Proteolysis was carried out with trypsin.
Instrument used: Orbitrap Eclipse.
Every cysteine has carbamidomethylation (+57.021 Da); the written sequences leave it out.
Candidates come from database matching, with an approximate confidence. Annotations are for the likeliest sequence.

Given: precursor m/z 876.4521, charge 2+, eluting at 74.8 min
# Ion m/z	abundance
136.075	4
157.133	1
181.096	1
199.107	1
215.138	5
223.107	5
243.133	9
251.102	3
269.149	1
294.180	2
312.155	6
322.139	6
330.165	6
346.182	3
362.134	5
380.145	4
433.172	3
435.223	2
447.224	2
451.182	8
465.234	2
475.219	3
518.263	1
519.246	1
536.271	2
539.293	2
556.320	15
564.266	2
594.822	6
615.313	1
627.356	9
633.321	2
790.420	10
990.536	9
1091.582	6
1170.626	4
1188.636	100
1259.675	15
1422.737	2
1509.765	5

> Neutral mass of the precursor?
1750.890 Da, where the mass equals 2 times (m/z − 1.00728).

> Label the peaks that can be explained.
Imm-Y at 136.075, int PT-H2O at 181.096, int PT at 199.107, a_2 at 215.138, int SY-CO at 223.107, b_2 at 243.133, int SY at 251.102, b_3-H2O at 312.155, int SYA at 322.139, b_3 at 330.165, y_4 at 346.182, int ESY-H2O at 362.134, int ESY at 380.145, int LSYA at 435.223, int ESYA at 451.182, int TLSY at 465.234, b_4-H2O at 475.219, a_5 at 536.271, y_6-NH3 at 539.293, y_6 at 556.320, b_5 at 564.266, y_12^2 at 594.822, y_7 at 627.356, int PTLSYA at 633.321, y_8 at 790.420, y_10 at 990.536, y_11 at 1091.582, y_12-H2O at 1170.626, y_12 at 1188.636, y_13 at 1259.675, y_14 at 1422.737, y_15 at 1509.765

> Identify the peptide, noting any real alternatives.
IESYAPTLSYAPIGGGR
Probability: 99%
Lower-ranked matches: -

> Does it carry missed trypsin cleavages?
None.